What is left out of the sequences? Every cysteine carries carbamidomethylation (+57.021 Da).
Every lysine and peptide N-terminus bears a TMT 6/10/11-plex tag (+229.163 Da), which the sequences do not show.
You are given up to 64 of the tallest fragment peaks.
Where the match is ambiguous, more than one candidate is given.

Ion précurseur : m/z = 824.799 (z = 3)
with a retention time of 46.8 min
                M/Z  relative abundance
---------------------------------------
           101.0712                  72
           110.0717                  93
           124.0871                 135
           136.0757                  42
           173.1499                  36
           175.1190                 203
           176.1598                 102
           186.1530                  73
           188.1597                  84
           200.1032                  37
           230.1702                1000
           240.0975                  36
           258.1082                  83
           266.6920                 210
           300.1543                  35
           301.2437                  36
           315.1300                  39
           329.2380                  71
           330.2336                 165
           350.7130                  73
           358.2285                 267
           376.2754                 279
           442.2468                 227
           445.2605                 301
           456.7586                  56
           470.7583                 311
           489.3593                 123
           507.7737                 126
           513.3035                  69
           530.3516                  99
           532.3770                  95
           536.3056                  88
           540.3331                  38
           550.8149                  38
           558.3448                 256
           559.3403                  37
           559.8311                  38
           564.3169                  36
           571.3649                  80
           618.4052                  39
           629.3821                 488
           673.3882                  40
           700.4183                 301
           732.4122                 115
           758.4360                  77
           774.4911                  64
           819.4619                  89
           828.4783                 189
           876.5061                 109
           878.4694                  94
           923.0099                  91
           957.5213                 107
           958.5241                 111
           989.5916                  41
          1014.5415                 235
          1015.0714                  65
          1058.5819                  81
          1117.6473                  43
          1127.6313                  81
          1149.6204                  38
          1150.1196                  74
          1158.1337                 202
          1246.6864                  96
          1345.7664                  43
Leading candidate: QSLAAQEGLVEQLSQEKR (0.99)
Mods: only the fixed ones
Formula: C100[13C]8H184N28[15N]2O35
Calculated mass: 2471.3749 Da
Cleavages seen: 15 of 17
Protein match: Myomegalin (Pde4dip, Q80YT7)
Position in protein: 180-197
Organism: Mus musculus
Fragment annotation: 101.07 (Imm-Q), 175.12 (y1), 200.10 (internal AQ), 230.17 (intact tag), 240.10 (internal QE-H2O), 258.11 (internal QE), 266.69 (y2^2), 300.15 (internal EGL), 315.13 (internal QEG), 330.23 (a1), 358.23 (b1), 445.26 (b2), 530.35 (a3), 532.38 (y2), 540.33 (b3-H2O), 550.81 (y7-NH3^2), 558.34 (b3), 629.38 (b4), 673.39 (y9^2), 700.42 (b5), 758.44 (y11^2), 828.48 (b6), 876.51 (y5), 878.47 (y13-NH3^2), 957.52 (b7), 958.52 (b7 13C), 989.59 (y6), 1014.54 (b8), 1117.65 (y7), 1127.63 (b9), 1246.69 (y8), 1345.77 (y9)

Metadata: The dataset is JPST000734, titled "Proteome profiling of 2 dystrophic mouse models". Origin (species): Mus musculus. The digest was prepared with trypsin. The spectra come from Q Exactive, and fragmentation was by HCD.